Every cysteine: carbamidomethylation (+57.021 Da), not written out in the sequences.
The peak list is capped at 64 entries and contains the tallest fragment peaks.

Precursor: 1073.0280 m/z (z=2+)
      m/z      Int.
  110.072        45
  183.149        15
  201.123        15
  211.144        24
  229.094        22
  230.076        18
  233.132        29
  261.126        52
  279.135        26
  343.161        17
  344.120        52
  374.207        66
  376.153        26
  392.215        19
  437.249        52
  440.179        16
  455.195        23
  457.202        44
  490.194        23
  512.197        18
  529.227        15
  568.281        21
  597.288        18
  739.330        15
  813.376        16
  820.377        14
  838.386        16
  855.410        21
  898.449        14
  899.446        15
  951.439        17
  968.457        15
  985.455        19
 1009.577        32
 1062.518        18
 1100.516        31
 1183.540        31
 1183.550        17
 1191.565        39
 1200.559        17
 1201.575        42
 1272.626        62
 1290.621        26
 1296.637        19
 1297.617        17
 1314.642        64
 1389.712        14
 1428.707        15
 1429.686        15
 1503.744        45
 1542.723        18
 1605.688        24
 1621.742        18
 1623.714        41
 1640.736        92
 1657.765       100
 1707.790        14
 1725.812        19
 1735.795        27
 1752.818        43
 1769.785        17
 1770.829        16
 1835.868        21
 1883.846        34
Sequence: LGEDNINVVEGNEQFIS[Dehydrated]ASK (0.15); or LGEDNINVVEGNEQFISAS[Dehydrated]K (0.10); or LGEDNINVVEGNE[Dehydrated]QFISASK (0.10)
Same sequence; the site is what is uncertain.
Peak assignments (top candidate): b15-H2O at 1640.736; y4 at 374.207; y12-H2O at 1272.626; y14 at 1503.744; internal DNIN at 457.202; y11 at 1191.565; y12 at 1290.621; b8 at 855.410; y10 at 1062.518; b5-NH3 at 512.197; internal DNI at 343.161; b8-NH3 at 838.386; b7-NH3 at 739.330; b5 at 529.227; y13 at 1389.712

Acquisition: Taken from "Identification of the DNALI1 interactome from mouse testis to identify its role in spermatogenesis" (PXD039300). The specimen is from Mus musculus. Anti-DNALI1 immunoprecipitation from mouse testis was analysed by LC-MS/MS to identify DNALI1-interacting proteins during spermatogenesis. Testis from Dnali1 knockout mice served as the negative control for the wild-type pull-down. Enzyme: trypsin. Where isotope peaks gave a fragment's charge, it was converted to its singly charged m/z.